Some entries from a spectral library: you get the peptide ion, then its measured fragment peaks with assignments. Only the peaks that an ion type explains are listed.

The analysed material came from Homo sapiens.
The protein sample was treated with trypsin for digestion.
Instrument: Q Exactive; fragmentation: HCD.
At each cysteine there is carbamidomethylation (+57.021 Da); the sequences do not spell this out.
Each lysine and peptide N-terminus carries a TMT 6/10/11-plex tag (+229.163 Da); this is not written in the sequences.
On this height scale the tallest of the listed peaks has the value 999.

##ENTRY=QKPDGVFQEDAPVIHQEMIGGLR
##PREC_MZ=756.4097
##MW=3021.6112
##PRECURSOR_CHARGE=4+
m/e	Relative	assignment
110.072	996	imm H
120.081	194	imm F
169.134	155	internal PV-28
175.119	180	y1
197.129	131	internal PV
230.170	451	intact tag
266.125	97	internal HQ
402.246	135	y4
464.287	610	b4^2+
492.798	149	b5^2+
515.331	104	y5
520.769	219	y9^2+
542.332	484	b6^2+
615.866	337	b7^2+
646.370	217	y6
679.896	260	b8^2+
744.417	139	b9^2+
775.413	384	y7
793.422	117	b10-17^2+
801.930	999	b10^2+
837.448	672	b11^2+
885.977	97	b12^2+
903.472	598	y8
927.567	98	b4
935.510	157	b13^2+
1040.531	497	y9
1153.616	147	y10
ID confidence: confident

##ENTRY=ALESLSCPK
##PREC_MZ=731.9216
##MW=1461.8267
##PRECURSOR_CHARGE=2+
m/e	Relative	assignment
230.171	999	intact tag
273.213	140	a1
301.208	335	b1
376.277	172	y1
414.288	148	b2
473.329	577	y2
515.339	56	a3
543.334	200	b3
630.366	194	b4
633.360	127	y3
715.455	54	a5
720.392	225	y4
743.453	113	b5
830.483	145	b6
833.480	69	y5
920.510	99	y6
962.521	82	a7
990.523	91	b7
1049.549	73	y7
1162.634	78	y8
ID confidence: confident

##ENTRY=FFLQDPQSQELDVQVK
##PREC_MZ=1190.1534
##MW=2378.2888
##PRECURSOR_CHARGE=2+
m/e	Relative	assignment
226.119	46	internal PQ
230.171	525	intact tag
349.244	137	a1
376.277	366	y1
377.239	335	b1
475.345	205	y2
496.313	90	a2
524.308	390	b2
586.373	45	y3-17
603.404	239	y3
609.396	81	a3
637.392	269	b3
702.472	315	y4
737.457	60	a4
765.452	213	b4
817.498	116	y5
880.478	999	b5
930.583	77	y6
1059.627	66	y7
1105.594	45	b7
1181.644	57	prec-17^2+
1274.708	76	y9
1449.720	47	b10
1499.828	341	y11
1614.850	66	y12
1677.838	62	b12
ID confidence: confident

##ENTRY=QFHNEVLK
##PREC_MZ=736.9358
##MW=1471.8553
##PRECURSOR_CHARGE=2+
m/e	Relative	assignment
110.072	150	imm H
230.170	999	intact tag
285.135	75	internal FH
330.234	252	a1
358.229	715	b1
376.276	485	y1
477.304	148	a2
489.360	321	y2
505.298	378	b2
588.430	240	y3
614.362	148	a3
642.357	240	b3
717.473	198	y4
728.423	202	prec-17^2+
756.400	189	b4
814.485	72	y5-17
831.515	332	y5
857.443	96	a5
885.442	344	b5
956.516	91	a6
968.578	260	y6
984.514	223	b6
1097.599	159	b7
1115.639	241	y7
ID confidence: confident